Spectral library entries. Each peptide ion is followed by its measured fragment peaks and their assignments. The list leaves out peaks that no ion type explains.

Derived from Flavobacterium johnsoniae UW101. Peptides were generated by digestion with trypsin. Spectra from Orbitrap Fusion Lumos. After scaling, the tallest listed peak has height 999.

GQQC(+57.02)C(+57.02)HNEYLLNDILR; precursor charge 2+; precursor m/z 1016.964
169.060 98 b2-NH3
175.118 454 y1
186.086 254 b2
252.108 70 internal HN
271.175 100 y2-NH3
288.202 228 y2
289.095 87 internal QC(+57.02)
297.118 151 b3-NH3
298.096 107 internal C(+57.02)H
314.145 147 b3
343.159 127 internal LND
401.285 777 y3
474.175 108 b4
516.312 165 y4
613.329 99 y5-NH3
630.354 338 y5
700.366 67 y11++
743.267 141 a6
743.438 505 y6
771.265 122 b6
856.520 534 y7
885.305 155 b7
915.419 99 y14-H2O++
915.918 128 y14-NH3++
1008.458 94 prec-NH3++
1014.347 161 b8
1019.583 722 y8
1130.616 130 y9-H2O
1148.623 533 y9
1149.407 86 a9
1160.380 66 b9-NH3
1177.406 146 b9
1245.639 185 y10-NH3
1262.667 999 y10
1290.493 111 b10
1382.700 100 y11-NH3
1399.723 552 y11
1559.749 295 y12
1719.777 145 y13
Reliability: 99%